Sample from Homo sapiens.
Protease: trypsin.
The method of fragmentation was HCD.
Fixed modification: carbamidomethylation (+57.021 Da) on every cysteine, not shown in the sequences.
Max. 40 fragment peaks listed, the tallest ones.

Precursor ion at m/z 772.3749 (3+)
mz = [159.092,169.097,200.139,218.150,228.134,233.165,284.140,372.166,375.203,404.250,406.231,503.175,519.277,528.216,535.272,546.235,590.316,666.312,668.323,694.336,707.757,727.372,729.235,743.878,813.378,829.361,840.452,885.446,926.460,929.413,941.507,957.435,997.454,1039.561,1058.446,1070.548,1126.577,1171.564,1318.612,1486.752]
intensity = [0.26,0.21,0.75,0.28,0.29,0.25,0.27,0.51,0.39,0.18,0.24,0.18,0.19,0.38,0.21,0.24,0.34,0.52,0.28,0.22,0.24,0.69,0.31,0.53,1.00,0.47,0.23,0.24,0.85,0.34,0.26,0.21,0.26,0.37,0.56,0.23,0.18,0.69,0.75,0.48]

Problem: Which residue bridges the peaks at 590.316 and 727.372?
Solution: The gap comes to 137.056. The residue that fits is histidine (H), residue mass 137.059.

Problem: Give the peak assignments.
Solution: 159.092 is imm. W, 200.139 is y2-H2O, 218.150 is y2, 372.166 is b3, 404.250 is y4, 519.277 is y5, 528.216 is b5-H2O, 546.235 is b5, 590.316 is y6, 694.336 is y19³⁺, 727.372 is y7, 743.878 is y14²⁺, 829.361 is b7, 840.452 is y8, 885.446 is y16²⁺, 941.507 is y9, 997.454 is b9, 1070.548 is y10, 1486.752 is y14

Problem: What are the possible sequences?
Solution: YAHSSPWPAFTETIHADSVAK
Est. probability: 99%
Probably mixed in: ADDNSLLFMETSAK (2+, m/z 771.36): 406.231 is y4, 503.175 is b5, 535.272 is y5, 666.312 is y6, 813.378 is y7, 926.460 is y8, 1126.577 is y10